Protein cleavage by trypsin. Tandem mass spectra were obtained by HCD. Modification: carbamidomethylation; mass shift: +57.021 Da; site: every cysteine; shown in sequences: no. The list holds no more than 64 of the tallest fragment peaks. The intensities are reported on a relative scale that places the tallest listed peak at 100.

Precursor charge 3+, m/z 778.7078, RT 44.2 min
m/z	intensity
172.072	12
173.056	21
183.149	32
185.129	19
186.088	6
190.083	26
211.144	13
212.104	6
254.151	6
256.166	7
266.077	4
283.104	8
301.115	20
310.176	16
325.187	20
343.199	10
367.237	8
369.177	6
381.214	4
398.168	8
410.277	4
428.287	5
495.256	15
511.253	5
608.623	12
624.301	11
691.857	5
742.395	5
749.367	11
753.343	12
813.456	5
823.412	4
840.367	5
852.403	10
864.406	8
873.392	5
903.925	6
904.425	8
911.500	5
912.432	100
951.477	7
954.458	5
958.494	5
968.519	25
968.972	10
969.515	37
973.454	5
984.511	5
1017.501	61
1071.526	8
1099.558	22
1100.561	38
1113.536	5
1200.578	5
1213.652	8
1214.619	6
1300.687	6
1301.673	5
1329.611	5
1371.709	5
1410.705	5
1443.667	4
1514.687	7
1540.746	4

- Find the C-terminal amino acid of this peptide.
  Lysine, i.e. K.

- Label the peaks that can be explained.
  310.176 y2 +YK; 381.214 y3 +A; 495.256 y5 +GG; 624.301 y6 +E; 753.343 y7 +E; 852.403 y8 +V; 951.477 y9 +V; 691.857 y12++ +RFQ; 749.367 y13++ +D; 912.432 y16++ +PND; 968.972 y17++ +L; 1017.501 y18++ +P; 173.056 b2 +DG; 301.115 b3 +Q; 398.168 b4 +P; 511.253 b5 +L; 903.925 y16-NH3++; 283.104 b3-H2O; 183.149 internal PL-CO; 186.088 internal GQ; 211.144 internal PL; 212.104 internal PN; 325.187 internal LPN; 904.425 y16-NH3++ 13C

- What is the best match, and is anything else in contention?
  - DGQPLPNDDRFQVVEEGGAYK (very strong, 99%)

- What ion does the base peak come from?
  m/z 912.432 is due to y16++, that is, the last 16 residues (PNDDRFQVVEEGGAYK), charge 2+.

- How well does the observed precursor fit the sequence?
  Calc. m/z 778.7047, error +3.9 ppm.

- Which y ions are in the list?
  y2, y3, y5, y6, y7, y8, y9, y12, y13, y16, y17 and y18.